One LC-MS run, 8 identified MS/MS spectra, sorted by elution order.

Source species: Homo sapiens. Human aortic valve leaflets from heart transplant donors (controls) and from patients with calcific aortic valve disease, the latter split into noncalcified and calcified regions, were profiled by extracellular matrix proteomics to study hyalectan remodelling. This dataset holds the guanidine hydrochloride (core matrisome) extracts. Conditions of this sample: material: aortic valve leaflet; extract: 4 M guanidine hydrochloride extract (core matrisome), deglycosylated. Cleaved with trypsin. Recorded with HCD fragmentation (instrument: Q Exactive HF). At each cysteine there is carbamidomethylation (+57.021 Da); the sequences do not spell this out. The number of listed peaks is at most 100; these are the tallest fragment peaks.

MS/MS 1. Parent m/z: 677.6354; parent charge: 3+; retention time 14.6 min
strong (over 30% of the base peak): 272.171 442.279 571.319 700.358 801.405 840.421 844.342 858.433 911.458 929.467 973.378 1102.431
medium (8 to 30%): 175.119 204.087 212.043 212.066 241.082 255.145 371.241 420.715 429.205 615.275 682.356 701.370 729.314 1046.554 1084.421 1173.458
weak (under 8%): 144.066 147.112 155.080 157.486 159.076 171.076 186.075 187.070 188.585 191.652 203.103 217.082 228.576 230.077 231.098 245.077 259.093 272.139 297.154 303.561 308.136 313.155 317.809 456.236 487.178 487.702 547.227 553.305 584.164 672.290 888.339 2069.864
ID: KANDGEGGDEEAGTEEAVPR [almost certain]
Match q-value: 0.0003
Species: Homo sapiens
Precursor neutral mass: 2029.884 Da
Peak identities: y1 175.119; y2 272.171; y3 371.241; y4 442.279; y5 571.319; y6 700.358; y7 801.405; y8 858.433; y9 929.467; b4 429.205; b6 615.275; b6++ 308.136; b7 672.290; b8 729.314; b9 844.342; b10 973.378; b11 1102.431; b12 1173.458; y2-NH3 255.145; y5-H2O 553.305; y6-H2O 682.356; y8-H2O 840.421; y8-H2O++ 420.715; y9-H2O 911.458; y9-H2O++ 456.236; b3-NH3 297.154; b11-H2O 1084.421; int. GT 159.076; int. GE 187.070; int. TE-CO 203.103; int. DE-CO 217.082; int. ND 230.077; int. TE 231.098; int. EE-H2O 241.082; int. DE 245.077; int. EE 259.093

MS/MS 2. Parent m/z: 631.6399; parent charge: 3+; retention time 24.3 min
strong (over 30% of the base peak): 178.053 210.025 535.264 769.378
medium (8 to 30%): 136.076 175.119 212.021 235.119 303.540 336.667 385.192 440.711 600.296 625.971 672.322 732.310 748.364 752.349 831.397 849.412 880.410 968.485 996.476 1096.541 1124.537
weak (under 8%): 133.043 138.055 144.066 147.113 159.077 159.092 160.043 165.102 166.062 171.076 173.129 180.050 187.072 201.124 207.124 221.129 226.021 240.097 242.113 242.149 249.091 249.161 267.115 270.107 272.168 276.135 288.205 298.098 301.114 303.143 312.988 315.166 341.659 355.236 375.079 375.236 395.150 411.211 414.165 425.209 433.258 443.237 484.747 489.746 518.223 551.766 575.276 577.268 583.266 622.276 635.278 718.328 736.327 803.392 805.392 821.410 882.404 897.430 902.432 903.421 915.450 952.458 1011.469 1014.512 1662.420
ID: LYREGETFQPHCSIR [almost certain]
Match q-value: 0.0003
Species: Homo sapiens
Precursor neutral mass: 1891.898 Da
Peak identities: y1 175.119; y2 288.205; y3 375.236; y4 535.264; y5 672.322; y5++ 336.667; y6 769.378; y6++ 385.192; y7 897.430; b3 433.258; b6 748.364; b7 849.412; b7++ 425.209; b8 996.476; b9 1124.537; y6-NH3 752.349; y7-NH3 880.410; y7-NH3++ 440.711; b7-H2O 831.397; a2 249.161; a7 821.410; a8 968.485; a9 1096.541; precursor-NH3+++ 625.971; int. EG-CO 159.077; int. SI-CO 173.129; int. EG 187.072; int. SI 201.124; int. PH-CO 207.124; int. PH 235.119; int. FQ 276.135; int. HC 298.098; int. PHC 395.150; immonium C(cam) 133.043; immonium Y 136.076

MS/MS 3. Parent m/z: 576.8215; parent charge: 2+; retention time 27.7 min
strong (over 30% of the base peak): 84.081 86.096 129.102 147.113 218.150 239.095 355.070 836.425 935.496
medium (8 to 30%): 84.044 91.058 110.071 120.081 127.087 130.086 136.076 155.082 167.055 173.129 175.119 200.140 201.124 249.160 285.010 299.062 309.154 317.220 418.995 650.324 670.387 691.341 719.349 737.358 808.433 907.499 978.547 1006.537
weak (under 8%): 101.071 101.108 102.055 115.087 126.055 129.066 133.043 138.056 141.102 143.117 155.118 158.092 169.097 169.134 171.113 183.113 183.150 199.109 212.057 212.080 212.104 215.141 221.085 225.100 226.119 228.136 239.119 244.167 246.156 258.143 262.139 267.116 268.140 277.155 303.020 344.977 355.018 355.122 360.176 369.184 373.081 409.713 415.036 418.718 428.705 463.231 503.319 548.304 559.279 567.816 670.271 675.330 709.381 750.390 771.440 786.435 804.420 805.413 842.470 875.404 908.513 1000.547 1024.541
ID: (-17.03)-QRVGPESVVAK [almost certain]
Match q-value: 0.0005
Species: Homo sapiens
Precursor neutral mass: 1151.628 Da
Peak identities: y1 147.113; y2 218.150; y3 317.220; y5 503.319; y8 786.435; b2 268.140; b6 650.324; b7 737.358; b7++ 369.184; b8 836.425; b8++ 418.718; b9 935.496; b10 1006.537; y1-H2O 129.102; y1-NH3 130.086; y2-H2O 200.140; y2-NH3 201.124; b7-H2O 719.349; b7-H2O++ 360.176; b8-H2O++ 409.713; a1 84.044; a8 808.433; a9 907.499; precursor-H2O++ 567.816; immonium K-NH3 84.081; immonium Q 101.071; immonium K 101.108; immonium E 102.055

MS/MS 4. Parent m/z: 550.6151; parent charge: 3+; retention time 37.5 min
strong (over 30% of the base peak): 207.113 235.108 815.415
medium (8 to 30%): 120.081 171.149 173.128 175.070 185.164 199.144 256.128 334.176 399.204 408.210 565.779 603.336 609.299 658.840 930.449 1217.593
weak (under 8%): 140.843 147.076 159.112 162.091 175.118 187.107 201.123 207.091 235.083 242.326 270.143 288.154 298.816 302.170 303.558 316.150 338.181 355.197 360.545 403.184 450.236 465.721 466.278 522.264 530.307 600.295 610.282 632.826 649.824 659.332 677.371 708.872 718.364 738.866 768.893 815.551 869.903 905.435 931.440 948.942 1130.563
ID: SFVVSSLDPDHKYR [almost certain]
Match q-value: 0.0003
Species: Homo sapiens
Precursor neutral mass: 1648.823 Da
Peak identities: y1 175.118; y2 338.181; y3 466.278; y4 603.336; y4++ 302.170; y5 718.364; y6 815.415; y6++ 408.210; y7 930.449; y7++ 465.721; y8++ 522.264; y9 1130.563; y9++ 565.779; y10 1217.593; y10++ 609.299; y11++ 658.840; b2 235.108; b3 334.176; y6-H2O++ 399.204; y10-H2O++ 600.295; y11-H2O++ 649.824; a2 207.113; int. SS-CO 147.076; int. VS-CO 159.112; int. VV-CO 171.149; int. SL-CO 173.128; int. SS 175.070; int. VS 187.107; int. VV 199.144; int. SL 201.123; int. SSL-H2O 270.143; int. SSL 288.154; int. SLD 316.150; int. SSLD 403.184; immonium F 120.081

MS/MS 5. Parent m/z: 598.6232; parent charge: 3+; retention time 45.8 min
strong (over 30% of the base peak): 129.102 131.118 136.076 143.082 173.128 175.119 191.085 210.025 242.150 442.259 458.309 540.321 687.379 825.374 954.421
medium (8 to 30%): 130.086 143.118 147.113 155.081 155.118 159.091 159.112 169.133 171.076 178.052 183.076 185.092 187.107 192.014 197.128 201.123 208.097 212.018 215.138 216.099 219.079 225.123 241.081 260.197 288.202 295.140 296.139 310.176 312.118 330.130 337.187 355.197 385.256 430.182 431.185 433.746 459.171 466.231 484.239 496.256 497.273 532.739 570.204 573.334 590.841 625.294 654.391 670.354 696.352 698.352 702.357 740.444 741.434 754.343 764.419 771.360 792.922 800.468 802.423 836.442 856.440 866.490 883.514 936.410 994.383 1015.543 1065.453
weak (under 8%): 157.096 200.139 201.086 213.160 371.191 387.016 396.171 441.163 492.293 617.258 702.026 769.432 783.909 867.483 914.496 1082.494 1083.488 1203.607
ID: SMEDKGMTNINDGLLR [almost certain]
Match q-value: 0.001
Species: Homo sapiens
Precursor neutral mass: 1792.848 Da
Peak identities: y1 175.119; y2 288.202; y4 458.309; y5 573.334; y6 687.379; y7 800.468; y8 914.496; y9 1015.543; y11 1203.607; b2 219.079; b9 994.383; y6-NH3 670.354; a2 191.085

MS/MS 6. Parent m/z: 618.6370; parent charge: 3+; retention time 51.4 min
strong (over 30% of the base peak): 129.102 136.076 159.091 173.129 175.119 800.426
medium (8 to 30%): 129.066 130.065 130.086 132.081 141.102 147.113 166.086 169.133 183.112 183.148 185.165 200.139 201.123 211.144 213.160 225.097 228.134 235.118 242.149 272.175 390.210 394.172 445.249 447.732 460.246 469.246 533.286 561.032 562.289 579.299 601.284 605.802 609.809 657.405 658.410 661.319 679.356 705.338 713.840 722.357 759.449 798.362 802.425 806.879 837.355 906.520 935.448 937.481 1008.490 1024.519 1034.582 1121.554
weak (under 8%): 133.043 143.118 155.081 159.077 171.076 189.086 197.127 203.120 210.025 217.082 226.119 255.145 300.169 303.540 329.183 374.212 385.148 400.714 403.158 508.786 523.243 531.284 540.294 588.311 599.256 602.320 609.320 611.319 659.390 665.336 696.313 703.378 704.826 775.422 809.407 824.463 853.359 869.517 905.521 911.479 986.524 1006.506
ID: AGIWSEWSHPTAASTPR [almost certain]
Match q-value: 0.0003
Species: Homo sapiens
Precursor neutral mass: 1852.889 Da
Peak identities: y1 175.119; y2 272.175; y4 460.246; y5 531.284; y6 602.320; y7 703.378; y8 800.426; y8++ 400.714; y9 937.481; y9++ 469.246; y10 1024.519; y11++ 605.802; y13++ 713.840; y14++ 806.879; b2 129.066; b3 242.149; y2-NH3 255.145; y10-H2O 1006.506; y12-H2O++ 661.319; y13-H2O++ 704.826; y13-NH3++ 705.338; y14-NH3++ 798.362; int. WSE-H2O 385.148; int. WSE 403.158; immonium W 159.091

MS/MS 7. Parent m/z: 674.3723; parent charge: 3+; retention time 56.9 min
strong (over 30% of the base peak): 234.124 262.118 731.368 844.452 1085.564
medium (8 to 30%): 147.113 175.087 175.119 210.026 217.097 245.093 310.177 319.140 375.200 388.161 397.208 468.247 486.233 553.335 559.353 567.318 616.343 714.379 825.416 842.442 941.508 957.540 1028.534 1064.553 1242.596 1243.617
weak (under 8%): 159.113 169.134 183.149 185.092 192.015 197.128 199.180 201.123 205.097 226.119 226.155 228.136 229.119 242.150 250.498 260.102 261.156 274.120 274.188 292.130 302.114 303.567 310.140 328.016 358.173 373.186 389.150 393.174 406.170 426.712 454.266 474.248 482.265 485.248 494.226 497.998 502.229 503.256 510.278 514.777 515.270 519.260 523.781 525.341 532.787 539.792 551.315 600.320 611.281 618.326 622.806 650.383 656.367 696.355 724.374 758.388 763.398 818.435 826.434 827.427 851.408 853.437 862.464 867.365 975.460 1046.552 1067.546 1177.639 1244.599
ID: VPKDLPPDTTLLDLQNNK [almost certain]
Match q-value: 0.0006
Species: Homo sapiens
Precursor neutral mass: 2020.095 Da
Peak identities: y1 147.113; y2 261.156; y3 375.200; y4 503.256; y5 616.343; y6 731.368; y7 844.452; y8 957.540; b2 197.128; b5 553.335; b6 650.383; b8 862.464; b9++ 482.265; b10 1064.553; b10++ 532.787; b11 1177.639; y3-NH3 358.173; y4-H2O 485.248; y4-NH3 486.233; y7-H2O 826.434; y7-NH3 827.427; b10-H2O 1046.552; b10-H2O++ 523.781; a2 169.134; a5 525.341; int. PPD 310.140; int. PKDL 454.266; int. PKDLP 551.315
Apparently also in the isolation window: NFGSVQFVASYK, 2+, precursor 673.84. Ions: b2 262.118; y2 310.177; b3 319.140; y3 397.208; b4 406.170; y4 468.247; y5 567.318; y6 714.379; y7 842.442; y8 941.508; y10 1085.564

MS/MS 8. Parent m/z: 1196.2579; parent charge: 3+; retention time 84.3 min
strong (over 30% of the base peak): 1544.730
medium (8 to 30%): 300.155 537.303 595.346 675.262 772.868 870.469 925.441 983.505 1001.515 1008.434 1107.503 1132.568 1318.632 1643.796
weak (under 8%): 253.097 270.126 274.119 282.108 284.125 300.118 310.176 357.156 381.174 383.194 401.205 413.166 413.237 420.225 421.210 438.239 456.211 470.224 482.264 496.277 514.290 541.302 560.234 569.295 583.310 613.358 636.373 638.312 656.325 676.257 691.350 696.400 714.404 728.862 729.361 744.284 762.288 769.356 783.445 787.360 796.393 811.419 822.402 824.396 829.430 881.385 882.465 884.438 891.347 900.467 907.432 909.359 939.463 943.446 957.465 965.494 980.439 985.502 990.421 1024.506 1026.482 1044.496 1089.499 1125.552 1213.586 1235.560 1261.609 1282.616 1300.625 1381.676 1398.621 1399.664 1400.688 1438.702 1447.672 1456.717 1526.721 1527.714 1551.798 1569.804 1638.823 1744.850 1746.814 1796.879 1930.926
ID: LGELTVTDATPDSVGLSWTVPEGEFDSFVVQYK [almost certain]
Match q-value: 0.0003
Species: Homo sapiens
Precursor neutral mass: 3585.752 Da
Peak identities: y2 310.176; y3 438.239; y4 537.303; y5 636.373; y6 783.445; y7 870.469; y8 985.502; y9 1132.568; y10 1261.609; y11 1318.632; y12 1447.672; y13 1544.730; y13++ 772.868; y14 1643.796; y14++ 822.402; y15 1744.850; y16 1930.926; b3 300.155; b4 413.237; b5 514.290; b6 613.358; b7 714.404; b8 829.430; b9 900.467; b10 1001.515; b12 1213.586; b13 1300.625; b15 1456.717; b16 1569.804; y3-H2O 420.225; y3-NH3 421.210; y13-H2O 1526.721; y13-NH3 1527.714; b5-H2O 496.277; b6-H2O 595.346; b7-H2O 696.400; b8-H2O 811.419; b9-H2O 882.465; b10-H2O 983.505; b13-H2O 1282.616; b14-H2O 1381.676; b15-H2O 1438.702; b16-H2O 1551.798; b17-H2O 1638.823; int. SW 274.119; int. PDS-H2O 282.108; int. PEG 284.125; int. PDS 300.118; int. VPEG 383.194; int. GELT 401.205; int. PEGE 413.166; int. PDSVG 456.211; int. PEGEF 560.234; int. PDSVGL 569.295; int. PEGEFD 675.262